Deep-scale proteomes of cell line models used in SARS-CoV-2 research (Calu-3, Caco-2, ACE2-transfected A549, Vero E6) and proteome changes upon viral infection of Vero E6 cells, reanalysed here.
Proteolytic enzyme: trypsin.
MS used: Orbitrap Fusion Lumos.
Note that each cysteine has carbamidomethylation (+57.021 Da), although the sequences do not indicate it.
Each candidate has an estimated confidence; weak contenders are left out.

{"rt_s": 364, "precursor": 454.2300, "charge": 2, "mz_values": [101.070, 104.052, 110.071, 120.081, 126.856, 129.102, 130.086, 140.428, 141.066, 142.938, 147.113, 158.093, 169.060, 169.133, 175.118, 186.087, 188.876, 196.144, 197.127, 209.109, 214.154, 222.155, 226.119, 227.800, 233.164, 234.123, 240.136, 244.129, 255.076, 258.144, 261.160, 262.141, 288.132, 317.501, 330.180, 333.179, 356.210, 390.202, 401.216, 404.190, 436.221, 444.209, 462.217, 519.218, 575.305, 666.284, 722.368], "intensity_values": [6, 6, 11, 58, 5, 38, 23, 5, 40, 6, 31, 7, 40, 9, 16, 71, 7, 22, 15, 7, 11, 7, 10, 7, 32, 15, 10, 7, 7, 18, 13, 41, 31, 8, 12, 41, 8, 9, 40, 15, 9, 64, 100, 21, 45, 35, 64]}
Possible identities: {"ANFIEADK": "confident"}
Molecular formula: C40H62N10O14 | Precursor error: +0.8 ppm | Bonds covered: 6 of 7 | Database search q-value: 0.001
Peaks accounted for: 120.081 -> Imm-F | 129.102 -> y(1)-H2O | 130.086 -> y(1)-NH3 | 147.113 -> y(1) | 158.093 -> a(2) | 169.060 -> b(2)-NH3 | 186.087 -> b(2) | 233.164 -> int FI-CO | 244.129 -> y(2)-H2O | 261.160 -> int FI | 262.141 -> y(2) | 333.179 -> y(3) | 390.202 -> int FIE | 444.209 -> y(4)-H2O | 462.217 -> y(4) | 575.305 -> y(5) | 722.368 -> y(6)